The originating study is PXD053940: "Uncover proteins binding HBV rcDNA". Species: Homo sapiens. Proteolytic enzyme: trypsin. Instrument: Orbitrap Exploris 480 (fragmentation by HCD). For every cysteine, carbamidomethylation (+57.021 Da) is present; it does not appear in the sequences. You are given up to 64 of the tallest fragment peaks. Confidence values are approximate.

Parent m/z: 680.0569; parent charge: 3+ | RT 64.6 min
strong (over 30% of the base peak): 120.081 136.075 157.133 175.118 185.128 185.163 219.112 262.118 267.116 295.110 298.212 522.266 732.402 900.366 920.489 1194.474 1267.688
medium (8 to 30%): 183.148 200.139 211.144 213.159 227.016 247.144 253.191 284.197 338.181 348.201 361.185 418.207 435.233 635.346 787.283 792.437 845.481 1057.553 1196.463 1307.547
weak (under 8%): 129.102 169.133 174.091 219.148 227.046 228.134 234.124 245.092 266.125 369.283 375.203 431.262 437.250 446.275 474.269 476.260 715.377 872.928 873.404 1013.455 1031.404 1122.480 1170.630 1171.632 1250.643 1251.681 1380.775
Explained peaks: 120.081 imm. F | 136.075 imm. Y | 157.133 a2 | 175.118 y1 | 185.128 b2 | 284.197 internal ALV | 298.212 b3 | 338.181 y2 | 348.201 internal PLH | 361.185 internal VFN | 375.203 internal FNI | 431.262 internal ALVF | 437.250 y3 | 474.269 internal LVFN | 476.260 internal PLHQ | 792.437 y6 | 920.489 y7 | 1057.553 y8 | 1170.630 y9 | 1171.632 y9 isotope | 1267.688 y10 | 1380.775 y11
What it could be: {"LALVFNIPLHQINQVYR": "99%"}
PTMs: none | Chemical formula: C96H152N26O23 | Share of listed intensity explained: 41% | Source protein: Upstream-binding protein 1 (UBP1, Q9NZI7) | Position in protein: 482-498 | Taxon: Homo sapiens | Residues the ladder does not order: L1-A2, V4-N6, I12-Q14